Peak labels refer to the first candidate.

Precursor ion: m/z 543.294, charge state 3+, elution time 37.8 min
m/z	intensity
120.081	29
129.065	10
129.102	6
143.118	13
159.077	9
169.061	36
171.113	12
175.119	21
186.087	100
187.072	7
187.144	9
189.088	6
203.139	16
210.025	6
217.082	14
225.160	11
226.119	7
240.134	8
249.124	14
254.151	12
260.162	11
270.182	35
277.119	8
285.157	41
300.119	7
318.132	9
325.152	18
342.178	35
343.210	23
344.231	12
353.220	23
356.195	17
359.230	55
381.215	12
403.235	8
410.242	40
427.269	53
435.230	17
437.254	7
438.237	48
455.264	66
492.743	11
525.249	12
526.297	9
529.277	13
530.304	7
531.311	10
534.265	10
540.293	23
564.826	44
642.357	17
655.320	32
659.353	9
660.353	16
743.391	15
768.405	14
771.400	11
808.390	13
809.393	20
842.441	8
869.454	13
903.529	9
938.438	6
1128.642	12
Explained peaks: y7 = 903.529, y9 = 1128.642, y9++ = 564.826, b2 = 129.065, y1-H2O = 129.102, b8-H2O = 808.390
Proposed peptide: AGEEIPQTKEEIRK, 60%
Further peaks fit a co-eluting peptide: TGSAELADPAR (2+, m/z 544.27): b2 = 159.077, y1 = 175.119, y3 = 343.210, y5 = 529.277, y6 = 642.357, y7 = 771.400, y8 = 842.441

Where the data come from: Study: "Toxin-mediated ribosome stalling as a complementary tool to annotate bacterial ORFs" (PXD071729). Source species: Mycobacterium tuberculosis H37Rv. The digesting enzyme was trypsin. The instrument was Orbitrap Eclipse.